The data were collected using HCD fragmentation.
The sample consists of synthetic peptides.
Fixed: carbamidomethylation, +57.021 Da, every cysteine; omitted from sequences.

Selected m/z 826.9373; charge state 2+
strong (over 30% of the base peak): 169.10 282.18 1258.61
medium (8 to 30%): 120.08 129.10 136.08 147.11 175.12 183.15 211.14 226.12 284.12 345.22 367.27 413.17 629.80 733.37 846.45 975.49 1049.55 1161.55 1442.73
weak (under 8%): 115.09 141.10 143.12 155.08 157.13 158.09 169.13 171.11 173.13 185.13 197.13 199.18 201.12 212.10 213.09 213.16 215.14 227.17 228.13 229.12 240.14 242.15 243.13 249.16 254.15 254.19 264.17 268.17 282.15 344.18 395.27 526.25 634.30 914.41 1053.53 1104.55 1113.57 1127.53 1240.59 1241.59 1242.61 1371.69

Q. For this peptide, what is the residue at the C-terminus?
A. R, that is, arginine.

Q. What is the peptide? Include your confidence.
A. PALLPGEEIVCEGLR
Estimated probability: 0.99

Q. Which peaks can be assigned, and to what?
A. 1258.61 is y11+ | 282.18 is b3+ | 169.10 is b2+ | 211.14 is internal LP | 1161.55 is y10+ | 175.12 is y1+ | 367.27 is a4+ | 183.15 is internal LP-CO | 733.37 is y6+ | 345.22 is y3+ | 629.80 is y11++ | 846.45 is y7+ | 975.49 is y8+ | 284.12 is internal PGE | 413.17 is internal PGEE | 141.10 is a2+ | 634.30 is y5+ | 1241.59 is y11-NH3+ | 395.27 is b4+ | 155.08 is internal PG | 526.25 is internal PGEEI | 185.13 is internal AL | 243.13 is internal EI | 254.19 is a3+ | 264.17 is b3-H2O+ | 215.14 is internal EI-CO | 199.18 is internal LL-CO | 1371.69 is y12+ | 171.11 is internal GL | 157.13 is internal AL-CO | 227.17 is internal LL | 268.17 is internal LPG | 213.16 is internal IV | 158.09 is y1-NH3+ | 143.12 is internal GL-CO | 1240.59 is y11-H2O+

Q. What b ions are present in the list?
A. b2, b3 and b4.

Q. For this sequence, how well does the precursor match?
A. The calculated m/z equals 826.9374; accordingly, the error equals -0.2 ppm.

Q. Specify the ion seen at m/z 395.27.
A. Peak m/z 395.27 -> b4+: the first 4 residues (PALL), charge 1+.